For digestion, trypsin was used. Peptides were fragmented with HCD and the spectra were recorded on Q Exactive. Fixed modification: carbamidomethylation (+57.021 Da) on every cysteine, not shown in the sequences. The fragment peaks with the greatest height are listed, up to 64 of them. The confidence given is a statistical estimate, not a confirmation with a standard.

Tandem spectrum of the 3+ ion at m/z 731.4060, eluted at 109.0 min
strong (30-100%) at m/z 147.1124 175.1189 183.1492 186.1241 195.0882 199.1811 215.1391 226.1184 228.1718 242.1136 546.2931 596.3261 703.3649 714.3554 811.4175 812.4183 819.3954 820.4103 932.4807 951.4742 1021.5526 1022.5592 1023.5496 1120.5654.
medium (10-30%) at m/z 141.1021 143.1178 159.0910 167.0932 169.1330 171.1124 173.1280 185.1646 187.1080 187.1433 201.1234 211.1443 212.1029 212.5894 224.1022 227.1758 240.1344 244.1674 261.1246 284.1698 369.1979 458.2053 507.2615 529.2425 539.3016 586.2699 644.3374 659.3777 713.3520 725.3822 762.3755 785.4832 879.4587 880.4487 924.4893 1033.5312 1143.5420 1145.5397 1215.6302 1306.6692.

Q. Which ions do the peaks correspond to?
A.
m/z 147.1124: y1 +K
m/z 284.1698: y2 +H
m/z 546.2931: y4 +YV
m/z 762.3755: y6 +TD
m/z 819.3954: y7 +G
m/z 932.4807: y8 +L
m/z 1033.5312: y9 +T
m/z 1120.5654: y10 +S
m/z 1306.6692: y12 +SV
m/z 228.1718: b2 +VK
m/z 1023.5496: b19^2+
m/z 211.1443: b2-NH3
m/z 659.3777: int. PLTYAI

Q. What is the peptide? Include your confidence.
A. {"VKPLTYAISVSTLGTDYVHK": 0.99}

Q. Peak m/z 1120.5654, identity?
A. Identity of m/z 1120.5654: y10 - the last 10 residues (STLGTDYVHK), charge 1+.

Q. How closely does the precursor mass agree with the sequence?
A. That is an error of +3.3 ppm, since the calculated m/z is 731.4036.

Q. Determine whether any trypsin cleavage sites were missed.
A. Zero missed sites.